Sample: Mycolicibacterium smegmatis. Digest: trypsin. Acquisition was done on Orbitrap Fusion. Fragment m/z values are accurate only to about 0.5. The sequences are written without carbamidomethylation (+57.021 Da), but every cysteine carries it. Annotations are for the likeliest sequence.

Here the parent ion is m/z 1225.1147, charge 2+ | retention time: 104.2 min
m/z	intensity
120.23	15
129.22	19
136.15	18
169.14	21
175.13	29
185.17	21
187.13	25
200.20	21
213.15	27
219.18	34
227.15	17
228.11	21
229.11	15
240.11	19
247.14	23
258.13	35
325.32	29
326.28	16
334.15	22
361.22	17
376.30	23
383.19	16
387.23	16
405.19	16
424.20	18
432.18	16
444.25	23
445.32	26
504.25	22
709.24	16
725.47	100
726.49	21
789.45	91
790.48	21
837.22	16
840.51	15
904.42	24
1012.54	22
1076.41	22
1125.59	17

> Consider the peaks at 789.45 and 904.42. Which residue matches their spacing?
Measured gap 114.97 versus residue mass 115.03: a match to aspartate (D).

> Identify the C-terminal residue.
R (arginine).

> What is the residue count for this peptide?
The peptide is 21 residues long.

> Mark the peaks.
y1 = 175.13 | y2 = 361.22 | y3 = 432.18 | y6 = 789.45 | y7 = 904.42 | y9 = 1076.41 | b2 = 247.14 | b3 = 376.30 | b4 = 504.25 | a2 = 219.18 | y6 M+1 = 790.48

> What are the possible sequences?
  FVEQFGEPVQVLTADPM[Oxidation]IAWR, 0.99

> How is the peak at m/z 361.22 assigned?
m/z 361.22 is labelled y2, which refers to the last 2 residues (WR), charge 1+.

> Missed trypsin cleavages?
There are none.

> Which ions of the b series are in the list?
b2, b3 and b4.

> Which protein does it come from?
Linear gramicidin synthetase subunit D (mps2, Q3L891), residues 1152 to 1172.